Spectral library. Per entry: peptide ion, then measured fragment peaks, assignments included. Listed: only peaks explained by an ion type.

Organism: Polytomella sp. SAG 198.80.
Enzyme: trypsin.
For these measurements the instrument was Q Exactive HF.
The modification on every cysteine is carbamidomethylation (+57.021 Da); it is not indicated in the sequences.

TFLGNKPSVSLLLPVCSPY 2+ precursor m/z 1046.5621
120.081	5 "F immonium"
133.043	2 "C(cam) immonium"
136.075	5 "Y immonium"
157.097	2 "int(PS-CO)"
169.133	4 "int(PV-CO)"
171.112	2 "int(LG)"
183.150	2 "int(LP-CO)"
185.091	3 "int(PS)"
197.129	9 "int(PV)"
201.123	2 "int(SL)"
211.145	3 "int(LP)"
221.128	5 "a2"
248.069	3 "int(CS)"
249.123	5 "b2"
279.133	84 "y2"
357.157	29 "int(PVC)"
366.166	14 "y3"
413.247	8 "int(LGNK)"
444.189	35 "int(PVCS)"
516.250	9 "b5-NH3"
526.193	11 "y4"
533.280	7 "b5"
572.813	9 "b11^2"
661.363	26 "b6"
722.314	100 "y6"
1257.709	94 "b12"
1370.786	72 "b13"
Probability: 99%

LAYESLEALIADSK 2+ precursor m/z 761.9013
129.102	6 "y1-H2O"
136.076	25 "Y immonium"
147.113	4 "y1"
157.133	6 "a2"
185.128	10 "b2"
201.123	6 "int(SL)"
207.113	5 "int(AY-CO)"
215.139	5 "int(LE-CO)"
234.142	14 "y2"
235.107	6 "int(AY)"
243.133	5 "int(LE)"
265.118	10 "int(YE-CO)"
293.113	11 "int(YE)"
314.171	9 "int(LEA)"
349.171	6 "y3"
380.143	5 "int(YES)"
420.207	23 "y4"
477.235	4 "b4"
533.291	23 "y5"
646.372	19 "y6"
717.415	42 "y7"
828.437	14 "y8-H2O"
846.449	42 "y8"
1046.571	100 "y10"
1175.607	46 "y11"
Probability: 99%

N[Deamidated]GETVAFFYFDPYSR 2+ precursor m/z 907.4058
120.081	1 "F immonium"
175.118	2 "y1"
201.123	1 "int(TV)"
213.087	1 "int(DP)"
261.122	1 "int(PY)"
302.098	3 "b3"
385.132	10 "b4-H2O"
403.147	4 "b4"
484.200	7 "b5-H2O"
505.240	3 "y4-NH3"
522.266	90 "y4"
555.240	3 "b6-H2O"
573.248	4 "b6"
784.355	6 "y6"
947.417	25 "y7"
1094.489	47 "y8"
1241.557	64 "y9"
1312.600	100 "y10"
Probability: 98%